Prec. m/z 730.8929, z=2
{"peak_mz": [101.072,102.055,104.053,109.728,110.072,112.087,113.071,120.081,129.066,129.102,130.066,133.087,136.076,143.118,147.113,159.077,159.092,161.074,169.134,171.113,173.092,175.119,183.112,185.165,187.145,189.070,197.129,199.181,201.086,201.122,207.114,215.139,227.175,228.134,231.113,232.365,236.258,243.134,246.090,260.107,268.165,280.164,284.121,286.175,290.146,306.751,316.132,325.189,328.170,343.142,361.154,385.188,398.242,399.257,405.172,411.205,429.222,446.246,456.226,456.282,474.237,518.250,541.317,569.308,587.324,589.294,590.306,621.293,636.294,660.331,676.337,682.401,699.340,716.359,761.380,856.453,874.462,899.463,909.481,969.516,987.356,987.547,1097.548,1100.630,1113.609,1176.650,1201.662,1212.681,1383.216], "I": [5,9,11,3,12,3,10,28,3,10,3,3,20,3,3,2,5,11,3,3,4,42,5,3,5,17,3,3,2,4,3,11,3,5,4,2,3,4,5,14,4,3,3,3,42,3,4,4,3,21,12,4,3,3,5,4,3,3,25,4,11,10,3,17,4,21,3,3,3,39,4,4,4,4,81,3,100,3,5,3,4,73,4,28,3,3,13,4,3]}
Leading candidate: GMATLLLTAALDDR
ID confidence: 99%
Modified residues: none
Theoretical neutral mass: 1459.7705 Da
Error: +0.5 ppm
Share of listed intensity explained: 69%
Bond coverage: 11 of 13
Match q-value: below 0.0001
Annotation:
* 175.119 = y1 +R
* 290.146 = y2 +D
* 405.172 = y3 +D
* 589.294 = y5 +AL
* 660.331 = y6 +A
* 761.380 = y7 +T
* 874.462 = y8 +L
* 987.547 = y9 +L
* 1100.630 = y10 +L
* 189.070 = b2 +GM
* 260.107 = b3 +A
* 361.154 = b4 +T
* 474.237 = b5 +L
* 587.324 = b6 +L
* 856.453 = y8-18
* 429.222 = y8-17^2
* 343.142 = b4-18
* 456.226 = b5-18
* 569.308 = b6-18
* 682.401 = b7-18
* 161.074 = a2
* 446.246 = a5
* 173.092 = AT internal
* 187.145 = TL-28 internal
* 197.129 = TL-18 internal
* 199.181 = LL-28 internal
* 215.139 = TL internal
* 227.175 = LL internal
* 268.165 = ATL-18 internal
* 286.175 = ATL internal
* 399.257 = ATLL internal
* 104.053 = imm M
* 112.087 = imm R-17

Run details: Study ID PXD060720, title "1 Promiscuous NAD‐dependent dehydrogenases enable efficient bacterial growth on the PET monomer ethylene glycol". The sample originates from Paracoccus denitrificans SD1. Sample conditions: material: cells. Proteins were subjected to digestion with trypsin. Precursors were fragmented using HCD; instrument: Orbitrap Exploris 480.